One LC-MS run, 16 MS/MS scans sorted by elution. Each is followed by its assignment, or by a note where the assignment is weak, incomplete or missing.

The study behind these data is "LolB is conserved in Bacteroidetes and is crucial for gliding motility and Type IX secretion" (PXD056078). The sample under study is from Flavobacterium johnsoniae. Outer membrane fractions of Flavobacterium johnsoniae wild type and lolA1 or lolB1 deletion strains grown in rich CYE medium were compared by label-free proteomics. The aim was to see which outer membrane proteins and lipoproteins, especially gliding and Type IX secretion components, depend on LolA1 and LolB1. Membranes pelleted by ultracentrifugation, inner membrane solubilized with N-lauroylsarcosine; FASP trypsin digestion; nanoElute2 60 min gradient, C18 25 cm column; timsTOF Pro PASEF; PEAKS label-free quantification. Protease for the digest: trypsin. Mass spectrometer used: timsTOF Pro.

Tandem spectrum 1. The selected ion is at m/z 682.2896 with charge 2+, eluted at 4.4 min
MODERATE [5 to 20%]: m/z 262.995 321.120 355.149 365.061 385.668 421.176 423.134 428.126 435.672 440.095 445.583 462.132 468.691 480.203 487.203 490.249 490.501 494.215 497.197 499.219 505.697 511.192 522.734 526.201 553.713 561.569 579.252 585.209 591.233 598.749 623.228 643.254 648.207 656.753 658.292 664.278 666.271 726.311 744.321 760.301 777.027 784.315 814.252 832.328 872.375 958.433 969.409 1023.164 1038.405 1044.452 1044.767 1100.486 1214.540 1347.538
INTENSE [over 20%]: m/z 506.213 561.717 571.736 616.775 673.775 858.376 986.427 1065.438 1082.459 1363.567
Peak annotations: 321.120 y4, 421.176 b7-17(2+), 579.252 b11(2+), 598.749 b12-18(2+), 673.775 parent-17(2+), 726.311 b6-18, 744.321 b6, 858.376 b7, 958.433 a8, 969.409 b8-17, 986.427 b8, 1082.459 b10-18, 1100.486 b10, 1363.567 parent
Sequences that fit:
  QREDNTNQGGGGM - 0.99
Calculated mass: 1362.5582 Da

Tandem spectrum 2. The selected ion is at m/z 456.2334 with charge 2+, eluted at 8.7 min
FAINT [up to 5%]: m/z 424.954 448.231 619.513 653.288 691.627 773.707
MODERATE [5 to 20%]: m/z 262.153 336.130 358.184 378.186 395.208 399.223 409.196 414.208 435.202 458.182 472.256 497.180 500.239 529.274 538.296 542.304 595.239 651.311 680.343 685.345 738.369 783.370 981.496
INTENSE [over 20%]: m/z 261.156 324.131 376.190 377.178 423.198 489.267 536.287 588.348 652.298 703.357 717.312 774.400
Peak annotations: 261.156 y3, 324.131 b3, 399.223 int ADVI, 423.198 b4, 489.267 y5, 536.287 b5, 651.311 b6, 703.357 y7, 774.400 y8
Sequences that fit:
  HADVIN(deam)GGK - 0.99
Calculated mass: 910.4508 Da

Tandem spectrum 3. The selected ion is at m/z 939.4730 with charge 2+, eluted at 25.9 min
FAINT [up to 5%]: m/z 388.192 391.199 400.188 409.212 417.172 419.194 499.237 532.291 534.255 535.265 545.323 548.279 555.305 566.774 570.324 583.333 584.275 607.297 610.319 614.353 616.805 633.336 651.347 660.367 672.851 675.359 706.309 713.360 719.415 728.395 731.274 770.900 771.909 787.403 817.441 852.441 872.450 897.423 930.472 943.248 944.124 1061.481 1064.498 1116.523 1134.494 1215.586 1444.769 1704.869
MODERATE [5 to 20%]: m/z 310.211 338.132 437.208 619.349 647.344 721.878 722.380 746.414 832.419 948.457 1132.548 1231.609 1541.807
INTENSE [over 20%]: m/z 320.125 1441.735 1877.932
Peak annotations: 310.211 int VPL, 320.125 b3-18, 338.132 b3, 409.212 a4, 419.194 b4-18, 437.208 b4, 534.255 b5, 545.323 y4, 566.774 y10(2+), 607.297 y11-18(2+), 610.319 int PLVAND, 619.349 a6, 647.344 b6, 672.851 y12(2+), 728.395 b7-18, 746.414 b7, 770.900 y14(2+), 817.441 b8, 832.419 y7, 852.441 y15(2+), 930.472 parent-18(2+), 1061.481 y9, 1116.523 b11-17, 1132.548 y10, 1231.609 y11, 1441.735 y13, 1877.932 parent
Sequences that fit:
  SSYVPLVANDSAENK(cam)AR - 0.70

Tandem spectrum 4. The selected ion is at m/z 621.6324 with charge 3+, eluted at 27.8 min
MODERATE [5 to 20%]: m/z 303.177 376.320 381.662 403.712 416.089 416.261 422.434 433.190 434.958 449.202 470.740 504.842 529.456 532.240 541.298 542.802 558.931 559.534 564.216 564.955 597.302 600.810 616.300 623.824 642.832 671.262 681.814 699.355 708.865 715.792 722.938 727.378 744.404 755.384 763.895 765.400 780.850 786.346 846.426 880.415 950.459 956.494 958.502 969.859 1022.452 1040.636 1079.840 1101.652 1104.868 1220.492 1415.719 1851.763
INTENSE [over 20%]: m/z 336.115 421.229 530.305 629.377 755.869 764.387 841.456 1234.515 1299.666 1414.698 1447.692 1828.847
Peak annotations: 303.177 y3, 336.115 b3, 416.261 y4, 421.229 y8(2+), 449.202 b4, 530.305 y5, 629.377 y6, 727.378 y7-17, 744.404 y7, 755.384 y14-18(2+), 755.869 y14-17(2+), 764.387 y14(2+), 780.850 b14(2+), 841.456 y8, 956.494 y9, 1022.452 b9, 1234.515 b11, 1299.666 y12, 1414.698 y13
Sequences that fit:
  GDYLDTNKN(deam)PDVNLGAR - 0.70
  GDYLDTN(deam)KNPDVNLGAR - 0.25

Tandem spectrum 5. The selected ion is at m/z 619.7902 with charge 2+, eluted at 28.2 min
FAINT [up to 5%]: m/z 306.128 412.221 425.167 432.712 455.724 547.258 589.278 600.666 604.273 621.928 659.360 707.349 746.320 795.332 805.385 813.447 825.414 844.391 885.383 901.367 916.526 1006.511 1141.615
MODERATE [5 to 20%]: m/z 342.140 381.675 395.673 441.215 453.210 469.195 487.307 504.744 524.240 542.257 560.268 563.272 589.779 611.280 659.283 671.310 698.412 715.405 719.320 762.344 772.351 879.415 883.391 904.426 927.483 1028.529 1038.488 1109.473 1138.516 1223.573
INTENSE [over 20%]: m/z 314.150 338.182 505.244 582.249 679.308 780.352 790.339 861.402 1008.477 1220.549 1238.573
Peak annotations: no assignments
Sequences that fit: unassigned

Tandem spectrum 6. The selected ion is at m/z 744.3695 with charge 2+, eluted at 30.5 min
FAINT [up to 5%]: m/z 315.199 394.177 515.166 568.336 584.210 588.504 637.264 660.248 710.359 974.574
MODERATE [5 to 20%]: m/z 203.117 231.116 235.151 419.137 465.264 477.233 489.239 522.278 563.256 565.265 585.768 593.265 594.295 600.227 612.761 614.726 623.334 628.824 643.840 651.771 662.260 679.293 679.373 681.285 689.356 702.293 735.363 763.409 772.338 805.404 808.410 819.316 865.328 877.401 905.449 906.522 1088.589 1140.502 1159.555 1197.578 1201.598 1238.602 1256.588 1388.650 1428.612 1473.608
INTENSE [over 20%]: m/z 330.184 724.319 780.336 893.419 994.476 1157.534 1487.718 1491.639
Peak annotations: 231.116 b2, 330.184 b3, 394.177 int MVY, 419.137 int TDSD, 477.233 y4, 594.295 b5, 662.260 y6-17, 679.293 y6, 780.336 y7, 893.419 y8, 905.449 b8-18, 994.476 y9, 1140.502 y10-17, 1157.534 y10, 1238.602 y11-18, 1256.588 y11
Sequences that fit:
  VMVYTLTDSDTNK via the M+1 peak - 0.90
Calculated mass: 1485.7021 Da

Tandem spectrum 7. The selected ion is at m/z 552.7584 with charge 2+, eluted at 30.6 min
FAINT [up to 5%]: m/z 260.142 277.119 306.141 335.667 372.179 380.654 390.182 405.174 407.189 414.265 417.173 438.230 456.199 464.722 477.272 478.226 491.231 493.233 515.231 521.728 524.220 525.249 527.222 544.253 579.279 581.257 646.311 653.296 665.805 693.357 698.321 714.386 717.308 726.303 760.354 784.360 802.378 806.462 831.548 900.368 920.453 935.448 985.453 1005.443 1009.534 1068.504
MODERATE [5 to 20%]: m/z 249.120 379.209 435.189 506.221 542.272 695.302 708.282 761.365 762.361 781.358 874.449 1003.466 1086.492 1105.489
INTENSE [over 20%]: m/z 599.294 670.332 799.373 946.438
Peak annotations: 277.119 int FE, 306.141 b3, 335.667 y6(2+), 379.209 y3, 405.174 int GFEA, 407.189 a4, 417.173 b4-18, 435.189 b4, 464.722 y8-18(2+), 478.226 a5, 493.233 y9-18(2+), 506.221 b5, 525.249 y4-17, 542.272 y4, 544.253 parent-17(2+), 599.294 y5, 653.296 y6-17, 670.332 y6, 726.303 b7, 781.358 y7-18, 799.373 y7, 946.438 y8, 985.453 y9-18, 1003.466 y9
Sequences that fit:
  TGFEAGYGFR - 0.99
Calculated mass: 1103.5036 Da

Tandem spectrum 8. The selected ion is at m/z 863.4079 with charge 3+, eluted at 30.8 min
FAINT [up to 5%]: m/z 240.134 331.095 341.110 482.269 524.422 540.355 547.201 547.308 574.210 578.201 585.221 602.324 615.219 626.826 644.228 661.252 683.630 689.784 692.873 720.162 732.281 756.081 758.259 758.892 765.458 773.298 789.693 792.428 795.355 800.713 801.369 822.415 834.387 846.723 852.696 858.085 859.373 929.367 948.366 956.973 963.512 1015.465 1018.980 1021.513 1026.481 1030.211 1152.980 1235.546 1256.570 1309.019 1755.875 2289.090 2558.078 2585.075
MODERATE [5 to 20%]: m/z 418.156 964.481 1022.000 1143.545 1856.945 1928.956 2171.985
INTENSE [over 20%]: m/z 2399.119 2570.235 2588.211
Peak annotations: 418.156 b4, 482.269 y9(2+), 547.201 b5, 644.228 b6-17, 661.252 b6, 732.281 b7, 800.713 y21(3+), 929.367 b9-18, 963.512 y9, 964.481 y17(2+), 1021.513 y18(2+), 1143.545 y20(2+), 1755.875 y15, 1856.945 y16, 2588.211 parent
Sequences that fit:
  STNDENATNQMYQKPN(deam)GTLLGYK - 0.75

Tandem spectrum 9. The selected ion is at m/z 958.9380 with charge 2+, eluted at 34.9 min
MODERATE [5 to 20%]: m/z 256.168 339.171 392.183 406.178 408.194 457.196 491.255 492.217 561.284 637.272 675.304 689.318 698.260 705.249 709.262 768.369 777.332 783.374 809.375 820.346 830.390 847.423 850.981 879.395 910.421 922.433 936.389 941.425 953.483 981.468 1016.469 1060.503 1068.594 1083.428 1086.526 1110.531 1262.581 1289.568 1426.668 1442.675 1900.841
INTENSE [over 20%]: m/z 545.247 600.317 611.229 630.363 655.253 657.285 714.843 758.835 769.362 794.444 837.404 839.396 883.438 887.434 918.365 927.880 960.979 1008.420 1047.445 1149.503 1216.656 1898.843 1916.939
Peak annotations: no assignments
Sequences that fit: unknown

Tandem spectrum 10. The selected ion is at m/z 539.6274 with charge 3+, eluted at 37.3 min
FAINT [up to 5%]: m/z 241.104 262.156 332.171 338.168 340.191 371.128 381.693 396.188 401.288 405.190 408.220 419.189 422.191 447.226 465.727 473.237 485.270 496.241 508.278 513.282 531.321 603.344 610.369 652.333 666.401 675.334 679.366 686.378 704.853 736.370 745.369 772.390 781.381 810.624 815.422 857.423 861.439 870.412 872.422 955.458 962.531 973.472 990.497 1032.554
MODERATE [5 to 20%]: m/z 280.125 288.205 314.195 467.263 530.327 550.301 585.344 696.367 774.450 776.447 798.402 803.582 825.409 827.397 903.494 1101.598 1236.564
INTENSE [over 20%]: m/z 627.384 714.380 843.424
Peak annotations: 288.205 y2, 314.195 y5(2+), 401.288 y3, 467.263 b4-18, 485.270 b4, 530.327 y4, 627.384 y5, 696.367 b6-18, 714.380 b6, 774.450 y6, 815.422 a7, 825.409 b7-18, 843.424 b7, 903.494 y7, 973.472 b8-17, 990.497 b8
Sequences that fit:
  EK(cam)LGTQEFPEILR - 0.55
  (cam)-EKLGTQEFPEILR - 0.10

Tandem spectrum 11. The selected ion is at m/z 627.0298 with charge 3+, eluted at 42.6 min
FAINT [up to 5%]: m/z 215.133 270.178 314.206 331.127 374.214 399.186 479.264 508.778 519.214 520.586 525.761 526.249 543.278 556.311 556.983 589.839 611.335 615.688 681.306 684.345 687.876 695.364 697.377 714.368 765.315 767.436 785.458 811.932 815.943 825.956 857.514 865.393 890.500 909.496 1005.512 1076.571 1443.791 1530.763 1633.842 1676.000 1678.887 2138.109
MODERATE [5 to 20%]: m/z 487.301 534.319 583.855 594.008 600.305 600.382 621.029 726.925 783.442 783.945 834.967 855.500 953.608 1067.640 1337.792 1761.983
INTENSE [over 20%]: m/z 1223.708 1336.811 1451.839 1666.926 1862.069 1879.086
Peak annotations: 314.206 b3, 331.127 int TND, 374.214 y4, 487.301 y5, 526.249 b5-17, 534.319 y10(2+), 543.278 b5, 556.311 y16(3+), 583.855 y11(2+), 594.008 y17(3+), 600.382 y6, 621.029 parent-18(3+), 695.364 b7-18, 783.442 y15(2+), 890.500 y17(2+), 953.608 y9, 1067.640 y10, 1076.571 b11-18, 1223.708 y12, 1336.811 y13, 1451.839 y14, 1666.926 y16, 1761.983 y17-18, 1879.086 parent
Sequences that fit:
  VLTNDLGVNPAK(cam)LIAAGR - 0.70

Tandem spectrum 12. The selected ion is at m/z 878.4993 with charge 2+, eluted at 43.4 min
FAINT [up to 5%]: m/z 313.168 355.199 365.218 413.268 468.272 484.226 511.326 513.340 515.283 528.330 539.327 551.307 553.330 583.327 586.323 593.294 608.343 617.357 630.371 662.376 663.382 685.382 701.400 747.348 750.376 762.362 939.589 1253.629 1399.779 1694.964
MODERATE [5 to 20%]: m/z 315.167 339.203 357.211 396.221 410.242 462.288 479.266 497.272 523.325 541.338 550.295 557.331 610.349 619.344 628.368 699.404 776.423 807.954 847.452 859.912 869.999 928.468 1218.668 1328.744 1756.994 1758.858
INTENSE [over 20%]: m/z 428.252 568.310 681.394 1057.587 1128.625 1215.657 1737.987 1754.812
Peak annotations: 339.203 b4-18, 357.211 b4, 410.242 b5-18, 428.252 b5, 462.288 y4, 513.340 a6, 523.325 b6-18, 541.338 b6, 610.349 b7-18, 628.368 b7, 662.376 y6, 681.394 b8-18, 699.404 b8, 776.423 y7, 847.452 y8, 1057.587 y10, 1128.625 y11, 1215.657 y12, 1328.744 y13, 1399.779 y14
Sequences that fit:
  AALTAISAPIANAETLTK - 0.99
Calculated mass: 1754.9778 Da

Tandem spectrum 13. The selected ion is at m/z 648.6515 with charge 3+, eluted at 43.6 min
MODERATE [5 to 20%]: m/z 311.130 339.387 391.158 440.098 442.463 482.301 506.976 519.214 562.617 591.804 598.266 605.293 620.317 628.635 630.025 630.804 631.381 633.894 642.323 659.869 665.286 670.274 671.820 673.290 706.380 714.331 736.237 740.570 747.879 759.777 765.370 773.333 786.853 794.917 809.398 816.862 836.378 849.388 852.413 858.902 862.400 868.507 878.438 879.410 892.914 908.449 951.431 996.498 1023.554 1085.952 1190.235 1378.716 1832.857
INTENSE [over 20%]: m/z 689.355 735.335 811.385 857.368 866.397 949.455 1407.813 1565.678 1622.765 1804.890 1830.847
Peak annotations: no assignments
Sequences that fit: no peptide assigned

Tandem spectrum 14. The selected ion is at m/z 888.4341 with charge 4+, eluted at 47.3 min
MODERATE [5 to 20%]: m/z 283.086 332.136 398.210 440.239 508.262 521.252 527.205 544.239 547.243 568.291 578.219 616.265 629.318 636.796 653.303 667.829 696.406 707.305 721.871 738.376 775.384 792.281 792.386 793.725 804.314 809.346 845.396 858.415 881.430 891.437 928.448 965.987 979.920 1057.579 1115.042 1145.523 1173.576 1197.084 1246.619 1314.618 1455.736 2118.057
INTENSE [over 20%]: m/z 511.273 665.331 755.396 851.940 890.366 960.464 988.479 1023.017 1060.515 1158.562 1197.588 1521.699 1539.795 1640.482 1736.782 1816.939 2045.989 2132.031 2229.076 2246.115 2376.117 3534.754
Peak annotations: 440.239 y3, 511.273 y4, 521.252 b10-18(2+), 568.291 y15(3+), 665.331 y12(2+), 721.871 y13(2+), 738.376 y6-17, 755.396 y6, 851.940 y15(2+), 965.987 y17(2+), 1023.017 y18(2+), 1115.042 y20-17(2+), 1158.562 b11, 1197.084 y21(2+), 1246.619 y22(2+), 1539.795 y14, 2132.031 y19, 2229.076 y20-17, 2246.115 y20, 2376.117 y21-17
Sequences that fit:
  MAEMKPNSVAVFNSNDIYPISADSTLPFAQHR - 0.90
Calculated mass: 3549.7021 Da

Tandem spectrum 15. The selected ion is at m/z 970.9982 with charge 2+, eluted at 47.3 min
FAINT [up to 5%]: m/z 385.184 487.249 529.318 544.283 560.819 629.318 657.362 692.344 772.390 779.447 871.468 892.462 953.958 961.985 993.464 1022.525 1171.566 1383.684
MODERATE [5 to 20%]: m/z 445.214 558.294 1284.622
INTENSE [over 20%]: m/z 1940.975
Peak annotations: 445.214 b4, 558.294 b5, 657.362 b6, 692.344 y12(2+), 772.390 b7, 779.447 y7, 961.985 parent-18(2+), 1022.525 y9, 1284.622 y11, 1383.684 y12, 1940.975 parent
Sequences that fit:
  AMIELVDFNELYNGGKK - 0.90
Calculated mass: 1939.9713 Da

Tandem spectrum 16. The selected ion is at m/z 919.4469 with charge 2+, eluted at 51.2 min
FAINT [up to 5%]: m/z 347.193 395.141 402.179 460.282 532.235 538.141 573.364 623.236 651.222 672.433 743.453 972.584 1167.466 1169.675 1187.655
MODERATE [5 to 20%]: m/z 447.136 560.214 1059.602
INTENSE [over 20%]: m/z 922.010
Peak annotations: 347.193 y3, 460.282 y4, 538.141 b4, 573.364 y5, 623.236 a5, 651.222 b5, 672.433 y6, 743.453 y7, 972.584 y9, 1059.602 y10, 1169.675 y11-18, 1187.655 y11
Sequences that fit:
  C(pyrocam)SFC(cam)IQSTQAVILEAK - 0.70